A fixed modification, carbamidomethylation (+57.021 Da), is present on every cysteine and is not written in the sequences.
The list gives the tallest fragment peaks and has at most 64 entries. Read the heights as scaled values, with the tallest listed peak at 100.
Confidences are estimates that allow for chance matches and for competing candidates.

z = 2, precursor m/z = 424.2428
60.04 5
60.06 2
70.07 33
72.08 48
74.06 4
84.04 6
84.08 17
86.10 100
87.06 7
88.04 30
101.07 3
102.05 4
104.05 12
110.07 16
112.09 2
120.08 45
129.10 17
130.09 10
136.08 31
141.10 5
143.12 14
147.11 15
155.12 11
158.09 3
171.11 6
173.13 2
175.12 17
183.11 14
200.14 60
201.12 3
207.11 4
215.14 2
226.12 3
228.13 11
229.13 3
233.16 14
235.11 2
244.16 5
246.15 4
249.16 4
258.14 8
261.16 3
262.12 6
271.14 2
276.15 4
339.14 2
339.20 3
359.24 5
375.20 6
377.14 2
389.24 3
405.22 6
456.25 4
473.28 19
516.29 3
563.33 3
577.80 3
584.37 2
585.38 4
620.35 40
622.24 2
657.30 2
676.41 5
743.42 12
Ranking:
  NLFNLAR 0.99
Chemical formula: C38H62N12O10
Error: -0.2 ppm
Share of listed intensity explained: 47%
Cleavages seen: 5 of 6
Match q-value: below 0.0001
Organism: Sparus aurata
Neutral mass: 846.471 Da
Residues whose order the peaks leave open: N1-L2
Ions assigned:
- 175.12: y1
- 246.15: y2
- 359.24: y3
- 473.28: y4
- 620.35: y5
- 228.13: b2
- 375.20: b3
- 158.09: y1-NH3
- 229.13: y2-NH3
- 456.25: y4-NH3
- 87.06: a1
- 200.14: a2
- 233.16: internal LF-CO
- 261.16: internal LF
- 262.12: internal FN
- 86.10: imm. L/I
- 112.09: imm. R-NH3
- 120.08: imm. F

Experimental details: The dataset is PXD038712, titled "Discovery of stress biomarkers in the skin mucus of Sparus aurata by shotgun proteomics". The sample under study is from Sparus aurata. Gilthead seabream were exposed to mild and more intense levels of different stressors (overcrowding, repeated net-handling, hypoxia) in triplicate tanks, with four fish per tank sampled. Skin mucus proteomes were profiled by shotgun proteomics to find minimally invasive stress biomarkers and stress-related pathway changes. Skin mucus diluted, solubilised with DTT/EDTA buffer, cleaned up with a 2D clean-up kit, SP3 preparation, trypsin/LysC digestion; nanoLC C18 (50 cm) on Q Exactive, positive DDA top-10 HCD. Sample conditions: material: skin mucus; treatment: hypoxia. The digest was prepared with trypsin. Mass spectrometer used: Q Exactive.